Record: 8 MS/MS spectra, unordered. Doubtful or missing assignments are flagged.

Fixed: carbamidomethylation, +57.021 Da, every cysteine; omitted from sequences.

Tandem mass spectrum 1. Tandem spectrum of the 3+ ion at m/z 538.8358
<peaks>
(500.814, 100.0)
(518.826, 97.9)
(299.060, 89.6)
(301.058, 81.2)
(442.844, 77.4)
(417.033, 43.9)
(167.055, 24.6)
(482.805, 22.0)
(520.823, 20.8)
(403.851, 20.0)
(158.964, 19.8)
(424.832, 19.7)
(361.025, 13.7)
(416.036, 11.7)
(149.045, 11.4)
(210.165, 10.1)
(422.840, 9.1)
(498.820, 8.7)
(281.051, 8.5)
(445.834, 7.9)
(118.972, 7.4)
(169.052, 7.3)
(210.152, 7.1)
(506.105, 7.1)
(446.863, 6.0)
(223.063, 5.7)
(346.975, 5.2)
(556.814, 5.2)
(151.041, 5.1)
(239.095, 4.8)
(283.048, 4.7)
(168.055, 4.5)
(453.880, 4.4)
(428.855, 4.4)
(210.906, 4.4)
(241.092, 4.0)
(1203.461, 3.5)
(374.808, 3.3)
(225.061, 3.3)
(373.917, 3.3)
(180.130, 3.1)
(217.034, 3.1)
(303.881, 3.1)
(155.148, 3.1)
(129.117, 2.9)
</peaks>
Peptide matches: none found

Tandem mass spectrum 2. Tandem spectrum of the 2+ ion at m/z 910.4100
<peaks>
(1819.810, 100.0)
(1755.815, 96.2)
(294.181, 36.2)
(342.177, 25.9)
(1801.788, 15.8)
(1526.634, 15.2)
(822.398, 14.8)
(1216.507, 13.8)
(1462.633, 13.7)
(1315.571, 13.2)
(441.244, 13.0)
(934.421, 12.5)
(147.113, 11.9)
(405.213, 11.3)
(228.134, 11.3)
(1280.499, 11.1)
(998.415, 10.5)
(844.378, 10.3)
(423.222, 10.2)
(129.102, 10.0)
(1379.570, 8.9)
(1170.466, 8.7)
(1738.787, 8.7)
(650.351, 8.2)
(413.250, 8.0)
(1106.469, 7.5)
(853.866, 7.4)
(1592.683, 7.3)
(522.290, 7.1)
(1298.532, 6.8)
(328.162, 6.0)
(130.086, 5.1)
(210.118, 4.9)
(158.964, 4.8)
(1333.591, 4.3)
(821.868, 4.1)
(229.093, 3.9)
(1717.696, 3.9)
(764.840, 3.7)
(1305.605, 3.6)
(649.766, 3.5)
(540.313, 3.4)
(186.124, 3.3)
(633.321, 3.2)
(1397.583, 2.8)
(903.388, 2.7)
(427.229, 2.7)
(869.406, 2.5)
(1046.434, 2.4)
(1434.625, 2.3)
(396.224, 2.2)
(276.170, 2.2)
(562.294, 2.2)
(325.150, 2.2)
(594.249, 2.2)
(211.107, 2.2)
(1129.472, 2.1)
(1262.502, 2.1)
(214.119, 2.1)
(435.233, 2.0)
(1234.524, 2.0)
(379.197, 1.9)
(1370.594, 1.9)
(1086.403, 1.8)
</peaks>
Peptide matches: none found

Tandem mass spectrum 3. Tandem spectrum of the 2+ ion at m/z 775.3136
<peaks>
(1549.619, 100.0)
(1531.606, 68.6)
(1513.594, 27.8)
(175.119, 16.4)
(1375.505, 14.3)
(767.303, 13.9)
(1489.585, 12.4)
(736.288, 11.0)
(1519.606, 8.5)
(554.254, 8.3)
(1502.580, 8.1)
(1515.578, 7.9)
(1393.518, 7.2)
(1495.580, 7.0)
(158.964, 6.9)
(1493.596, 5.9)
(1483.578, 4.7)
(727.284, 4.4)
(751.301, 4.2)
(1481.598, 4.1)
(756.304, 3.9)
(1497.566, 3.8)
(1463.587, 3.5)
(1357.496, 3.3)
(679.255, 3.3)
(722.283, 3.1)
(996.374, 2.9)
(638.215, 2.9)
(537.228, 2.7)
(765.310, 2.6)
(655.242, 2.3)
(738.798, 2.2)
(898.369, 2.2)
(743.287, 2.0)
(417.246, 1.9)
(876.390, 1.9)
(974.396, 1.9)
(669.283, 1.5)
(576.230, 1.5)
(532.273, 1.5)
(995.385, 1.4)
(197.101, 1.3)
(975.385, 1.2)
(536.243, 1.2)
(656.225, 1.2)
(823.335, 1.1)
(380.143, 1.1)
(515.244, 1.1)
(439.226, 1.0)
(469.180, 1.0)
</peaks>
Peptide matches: no reliable match

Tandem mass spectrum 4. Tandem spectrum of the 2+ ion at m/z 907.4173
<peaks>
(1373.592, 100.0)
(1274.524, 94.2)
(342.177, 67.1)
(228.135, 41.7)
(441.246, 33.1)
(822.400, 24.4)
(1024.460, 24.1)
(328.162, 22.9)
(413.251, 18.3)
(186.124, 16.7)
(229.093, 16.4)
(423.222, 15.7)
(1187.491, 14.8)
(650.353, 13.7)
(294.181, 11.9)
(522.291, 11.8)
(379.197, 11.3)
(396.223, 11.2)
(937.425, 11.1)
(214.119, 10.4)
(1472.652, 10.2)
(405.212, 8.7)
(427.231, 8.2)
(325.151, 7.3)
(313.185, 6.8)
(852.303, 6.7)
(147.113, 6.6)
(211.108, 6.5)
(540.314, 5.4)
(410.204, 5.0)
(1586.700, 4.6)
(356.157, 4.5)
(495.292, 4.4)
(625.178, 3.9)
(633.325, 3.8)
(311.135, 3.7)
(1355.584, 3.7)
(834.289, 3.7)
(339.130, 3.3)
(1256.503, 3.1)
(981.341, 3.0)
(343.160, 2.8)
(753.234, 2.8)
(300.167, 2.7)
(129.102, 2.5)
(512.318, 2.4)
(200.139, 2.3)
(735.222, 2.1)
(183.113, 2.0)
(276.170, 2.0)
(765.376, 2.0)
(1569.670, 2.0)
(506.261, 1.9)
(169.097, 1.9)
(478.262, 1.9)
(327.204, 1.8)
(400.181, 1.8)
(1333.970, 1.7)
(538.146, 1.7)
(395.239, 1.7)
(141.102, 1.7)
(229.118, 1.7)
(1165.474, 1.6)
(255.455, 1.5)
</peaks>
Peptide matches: none found

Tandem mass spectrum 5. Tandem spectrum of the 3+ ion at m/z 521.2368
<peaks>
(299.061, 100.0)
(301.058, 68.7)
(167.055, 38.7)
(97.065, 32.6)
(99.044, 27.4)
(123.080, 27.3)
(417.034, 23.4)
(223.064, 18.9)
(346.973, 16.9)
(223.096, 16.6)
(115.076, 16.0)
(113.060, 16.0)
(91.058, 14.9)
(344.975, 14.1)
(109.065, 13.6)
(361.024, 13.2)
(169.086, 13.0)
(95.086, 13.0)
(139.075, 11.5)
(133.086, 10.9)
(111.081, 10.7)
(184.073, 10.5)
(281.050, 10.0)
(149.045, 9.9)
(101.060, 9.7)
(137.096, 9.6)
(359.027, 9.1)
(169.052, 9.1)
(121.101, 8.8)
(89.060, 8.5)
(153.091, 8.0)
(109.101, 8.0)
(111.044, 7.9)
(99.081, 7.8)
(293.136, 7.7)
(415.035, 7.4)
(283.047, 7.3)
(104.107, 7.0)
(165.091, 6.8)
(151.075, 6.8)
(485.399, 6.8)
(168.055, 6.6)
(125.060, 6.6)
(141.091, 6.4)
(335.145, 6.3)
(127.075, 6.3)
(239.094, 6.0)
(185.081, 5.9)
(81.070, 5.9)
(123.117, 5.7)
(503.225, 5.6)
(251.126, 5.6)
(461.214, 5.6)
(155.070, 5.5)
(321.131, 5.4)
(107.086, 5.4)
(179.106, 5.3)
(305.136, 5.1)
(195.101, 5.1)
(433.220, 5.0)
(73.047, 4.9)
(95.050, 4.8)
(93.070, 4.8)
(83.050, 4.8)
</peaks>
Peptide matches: unassigned

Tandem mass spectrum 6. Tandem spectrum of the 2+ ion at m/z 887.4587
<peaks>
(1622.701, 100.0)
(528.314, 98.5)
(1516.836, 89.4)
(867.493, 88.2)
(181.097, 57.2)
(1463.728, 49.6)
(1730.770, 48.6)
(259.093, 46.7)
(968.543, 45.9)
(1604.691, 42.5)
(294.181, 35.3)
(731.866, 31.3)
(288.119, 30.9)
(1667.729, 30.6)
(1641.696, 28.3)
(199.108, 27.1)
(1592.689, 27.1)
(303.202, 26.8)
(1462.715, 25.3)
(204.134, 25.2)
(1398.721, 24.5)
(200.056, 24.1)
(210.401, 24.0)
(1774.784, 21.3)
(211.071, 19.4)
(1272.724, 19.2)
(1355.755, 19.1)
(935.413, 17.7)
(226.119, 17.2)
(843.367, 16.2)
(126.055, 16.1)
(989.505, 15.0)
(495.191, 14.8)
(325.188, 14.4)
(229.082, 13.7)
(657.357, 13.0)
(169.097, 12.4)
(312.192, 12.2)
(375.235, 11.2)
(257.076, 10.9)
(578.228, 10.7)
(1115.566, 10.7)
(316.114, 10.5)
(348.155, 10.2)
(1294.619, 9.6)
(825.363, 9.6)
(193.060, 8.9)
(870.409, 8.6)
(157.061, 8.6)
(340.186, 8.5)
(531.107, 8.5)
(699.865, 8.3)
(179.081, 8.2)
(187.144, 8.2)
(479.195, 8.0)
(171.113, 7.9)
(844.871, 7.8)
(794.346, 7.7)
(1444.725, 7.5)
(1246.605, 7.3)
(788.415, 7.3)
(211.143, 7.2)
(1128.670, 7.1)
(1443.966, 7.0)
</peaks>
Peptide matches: no reliable match

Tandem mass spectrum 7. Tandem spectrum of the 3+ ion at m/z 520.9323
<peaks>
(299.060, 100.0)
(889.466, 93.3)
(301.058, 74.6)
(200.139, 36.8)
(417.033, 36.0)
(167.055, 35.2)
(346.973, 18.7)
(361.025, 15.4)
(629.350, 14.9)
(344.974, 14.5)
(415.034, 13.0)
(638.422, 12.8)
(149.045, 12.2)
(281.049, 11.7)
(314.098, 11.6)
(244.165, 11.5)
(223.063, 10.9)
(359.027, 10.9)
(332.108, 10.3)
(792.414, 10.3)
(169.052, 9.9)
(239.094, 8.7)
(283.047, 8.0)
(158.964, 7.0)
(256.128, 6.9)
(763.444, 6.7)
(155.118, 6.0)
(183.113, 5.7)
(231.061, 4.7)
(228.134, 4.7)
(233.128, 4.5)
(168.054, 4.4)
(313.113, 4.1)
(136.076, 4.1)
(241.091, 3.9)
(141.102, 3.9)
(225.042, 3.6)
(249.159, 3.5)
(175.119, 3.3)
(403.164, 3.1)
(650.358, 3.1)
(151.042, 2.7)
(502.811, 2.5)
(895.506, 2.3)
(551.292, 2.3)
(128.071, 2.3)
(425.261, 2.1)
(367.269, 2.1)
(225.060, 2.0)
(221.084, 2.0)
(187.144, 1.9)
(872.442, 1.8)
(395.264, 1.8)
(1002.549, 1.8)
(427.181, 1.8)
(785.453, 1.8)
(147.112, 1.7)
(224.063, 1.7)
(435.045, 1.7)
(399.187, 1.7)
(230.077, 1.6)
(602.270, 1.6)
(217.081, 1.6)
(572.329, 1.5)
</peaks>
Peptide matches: none found

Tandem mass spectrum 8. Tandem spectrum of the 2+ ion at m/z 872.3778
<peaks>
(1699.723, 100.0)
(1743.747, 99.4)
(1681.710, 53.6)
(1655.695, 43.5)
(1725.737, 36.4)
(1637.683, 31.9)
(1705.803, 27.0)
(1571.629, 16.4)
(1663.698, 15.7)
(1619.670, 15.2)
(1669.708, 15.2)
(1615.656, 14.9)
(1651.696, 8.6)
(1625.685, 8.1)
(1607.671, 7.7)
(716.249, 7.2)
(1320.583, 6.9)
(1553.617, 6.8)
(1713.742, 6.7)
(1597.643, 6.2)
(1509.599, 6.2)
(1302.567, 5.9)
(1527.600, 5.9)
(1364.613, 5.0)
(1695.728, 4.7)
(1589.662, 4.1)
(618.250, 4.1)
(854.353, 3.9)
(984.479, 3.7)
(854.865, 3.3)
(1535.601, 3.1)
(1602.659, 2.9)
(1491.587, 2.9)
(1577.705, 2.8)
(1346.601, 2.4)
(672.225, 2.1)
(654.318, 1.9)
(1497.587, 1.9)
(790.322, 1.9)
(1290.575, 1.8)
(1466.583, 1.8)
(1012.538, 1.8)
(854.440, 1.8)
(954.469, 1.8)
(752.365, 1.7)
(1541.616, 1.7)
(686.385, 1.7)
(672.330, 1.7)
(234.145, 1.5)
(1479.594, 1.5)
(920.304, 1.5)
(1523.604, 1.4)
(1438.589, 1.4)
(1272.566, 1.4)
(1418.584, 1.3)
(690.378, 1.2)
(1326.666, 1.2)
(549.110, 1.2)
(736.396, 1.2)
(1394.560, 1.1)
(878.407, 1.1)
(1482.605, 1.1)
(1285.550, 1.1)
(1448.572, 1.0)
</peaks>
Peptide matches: unassigned

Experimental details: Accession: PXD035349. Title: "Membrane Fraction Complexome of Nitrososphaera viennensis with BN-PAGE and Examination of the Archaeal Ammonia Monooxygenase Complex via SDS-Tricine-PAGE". The sample comes from Nitrososphaera viennensis EN76. Digestion enzyme: trypsin. Instrument = Q Exactive HF. The software merged each recognised isotope cluster into one peak at charge 1.